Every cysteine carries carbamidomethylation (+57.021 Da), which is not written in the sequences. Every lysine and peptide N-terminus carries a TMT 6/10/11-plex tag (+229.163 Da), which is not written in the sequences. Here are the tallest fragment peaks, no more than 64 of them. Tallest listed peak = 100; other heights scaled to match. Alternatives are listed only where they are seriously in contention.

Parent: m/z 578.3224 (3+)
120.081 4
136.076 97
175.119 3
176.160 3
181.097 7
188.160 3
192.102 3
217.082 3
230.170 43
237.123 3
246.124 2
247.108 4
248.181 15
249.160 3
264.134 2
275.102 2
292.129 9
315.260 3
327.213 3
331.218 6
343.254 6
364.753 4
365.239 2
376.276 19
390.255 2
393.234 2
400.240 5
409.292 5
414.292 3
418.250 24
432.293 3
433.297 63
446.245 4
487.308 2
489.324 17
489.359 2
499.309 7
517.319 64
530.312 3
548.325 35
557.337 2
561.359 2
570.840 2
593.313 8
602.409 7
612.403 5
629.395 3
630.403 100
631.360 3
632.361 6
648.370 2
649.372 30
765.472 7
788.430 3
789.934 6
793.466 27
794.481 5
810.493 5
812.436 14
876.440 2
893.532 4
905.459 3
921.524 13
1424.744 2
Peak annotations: 376.276 y1 +K, 433.297 y2 +G, 548.325 y3 +D, 649.372 y4 +T, 812.436 y5 +Y, 331.218 b1 +T, 418.250 b2 +S, 517.319 b3 +V, 630.403 b4 +L, 793.466 b5 +Y, 921.524 b6 +Q, 530.312 y3-H2O, 631.360 y4-H2O, 400.240 b2-H2O, 499.309 b3-H2O, 390.255 a2, 489.324 a3, 602.409 a4, 765.472 a5, 893.532 a6, 217.082 internal-TD, 264.134 internal-YQ-CO, 292.129 internal-YQ, 136.076 Imm-Y, 230.170 whole tag
Ranking:
1) TSVLYQYTDGK [99%]
PTMs: only the fixed ones; Elemental formula: C73[13C]8H127N15[15N]2O24; Monoisotopic mass: 1731.9449 Da; Share of listed intensity explained: 80%; Source protein: Ras-related protein Rab-27A (RAB27A, P51159); Residues: 23-33; Protein's organism: Homo sapiens; Observed mass: 1731.945 Da

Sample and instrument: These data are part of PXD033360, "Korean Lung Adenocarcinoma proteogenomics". The sample analysed here came from Homo sapiens. Digestion protease: trypsin. Setup: Q Exactive, HCD.